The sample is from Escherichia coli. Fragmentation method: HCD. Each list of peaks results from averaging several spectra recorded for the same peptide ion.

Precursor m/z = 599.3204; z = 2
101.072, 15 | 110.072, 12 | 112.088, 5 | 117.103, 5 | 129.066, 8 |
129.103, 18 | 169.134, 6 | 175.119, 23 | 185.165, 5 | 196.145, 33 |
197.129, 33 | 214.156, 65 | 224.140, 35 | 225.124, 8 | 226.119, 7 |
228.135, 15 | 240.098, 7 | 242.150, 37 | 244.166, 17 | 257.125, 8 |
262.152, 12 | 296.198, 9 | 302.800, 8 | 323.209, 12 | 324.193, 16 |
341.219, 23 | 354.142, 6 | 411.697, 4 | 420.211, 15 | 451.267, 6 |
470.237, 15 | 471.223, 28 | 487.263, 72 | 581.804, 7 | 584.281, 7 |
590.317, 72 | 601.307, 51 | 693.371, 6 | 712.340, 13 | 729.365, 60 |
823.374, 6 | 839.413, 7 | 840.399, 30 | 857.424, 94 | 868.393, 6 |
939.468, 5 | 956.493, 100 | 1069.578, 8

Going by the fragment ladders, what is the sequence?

Neutral precursor mass: 1196.626 Da, from m/z 599.3204 at charge 2+.

y ladder, starting at 19.018 for water plus a proton, read from the C-terminus:
y1 175.119: +156.101 = R
y2 262.152: +87.033 = S
y4 487.263: +225.111 = possibly P + Q (order not shown)
y5 601.307: +114.044 = N
y6 729.365: +128.058 = Q
y7 857.424: +128.059 = Q
y8 956.493: +99.069 = V
y9 1069.578: +113.085 = L/I
Interval from the last y ion to the full peptide (MH+): 128.06 = Q

Take a proton (1.007) as the start and read the b series from the N-terminus:
b2 242.150: +241.143 = possibly L/I + Q (order not shown)
b3 341.219: +99.069 = V

These steps get as far as QLVQQN{225.111}SR, leaving the gaps open. I and L are not distinguished.

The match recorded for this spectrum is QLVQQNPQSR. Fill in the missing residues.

225.111 = PQ (calculated 225.111)
Whole peptide: calculated 1196.626 Da, measured 1196.626.

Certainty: 99%
Marked peaks: [(175.119, "y(1)"), (262.152, "y(2)"), (487.263, "y(4)"), (601.307, "y(5)"), (729.365, "y(6)"), (857.424, "y(7)"), (956.493, "y(8)"), (1069.578, "y(9)"), (242.150, "b(2)"), (341.219, "b(3)"), (470.237, "y(4)-17"), (584.281, "y(5)-17"), (712.340, "y(6)-17"), (839.413, "y(7)-18"), (840.399, "y(7)-17"), (420.211, "y(7)-18^2+"), (939.468, "y(8)-17"), (224.140, "b(2)-18"), (225.124, "b(2)-17"), (323.209, "b(3)-18"), (324.193, "b(3)-17"), (451.267, "b(4)-18"), (693.371, "b(6)-18"), (101.072, "a(1)"), (214.156, "a(2)"), (590.317, "precursor-18^2+"), (226.119, "int(PQ)"), (228.135, "int(VQ)"), (257.125, "int(QQ)"), (112.088, "imm R-17")]